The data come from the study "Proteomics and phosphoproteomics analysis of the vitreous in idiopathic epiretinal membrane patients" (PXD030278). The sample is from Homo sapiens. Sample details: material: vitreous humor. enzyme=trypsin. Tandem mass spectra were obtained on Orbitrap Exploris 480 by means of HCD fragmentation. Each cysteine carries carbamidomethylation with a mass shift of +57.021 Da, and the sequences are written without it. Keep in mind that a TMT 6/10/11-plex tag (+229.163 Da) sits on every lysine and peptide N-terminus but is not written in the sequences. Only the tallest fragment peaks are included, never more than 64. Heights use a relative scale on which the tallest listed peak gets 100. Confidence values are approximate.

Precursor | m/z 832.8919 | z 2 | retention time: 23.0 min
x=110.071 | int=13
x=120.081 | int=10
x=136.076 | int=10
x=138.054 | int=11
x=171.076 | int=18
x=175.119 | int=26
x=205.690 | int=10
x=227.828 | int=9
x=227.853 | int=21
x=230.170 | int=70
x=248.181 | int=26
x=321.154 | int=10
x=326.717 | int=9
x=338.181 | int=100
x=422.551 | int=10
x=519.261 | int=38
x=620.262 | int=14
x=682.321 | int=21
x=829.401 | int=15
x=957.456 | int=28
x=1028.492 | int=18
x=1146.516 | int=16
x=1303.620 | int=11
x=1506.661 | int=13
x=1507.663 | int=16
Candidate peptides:
#1 SSDYFQAPSDYR, probability 99%
Modifications: only the fixed ones
Formula: C71[13C]4H106N17[15N]O25
Matched intensity: 69%
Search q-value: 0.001
Protein: Galectin-3-binding protein (LGALS3BP, Q08380)
Residues: 443-454
Species: Homo sapiens
Measured neutral mass: 1663.769 Da
Specificity: one end was not made by the enzyme
Residues the ladder does not order: S1-D3, P8-D10
Annotated peaks:
175.119 → y1 +R
338.181 → y2 +Y
1146.516 → y9
519.261 → b3 +SSD
682.321 → b4 +Y
829.401 → b5 +F
957.456 → b6 +Q
1028.492 → b7 +A
321.154 → y2-NH3
620.262 → y5-NH3
120.081 → imm. F
136.076 → imm. Y
230.170 → intact tag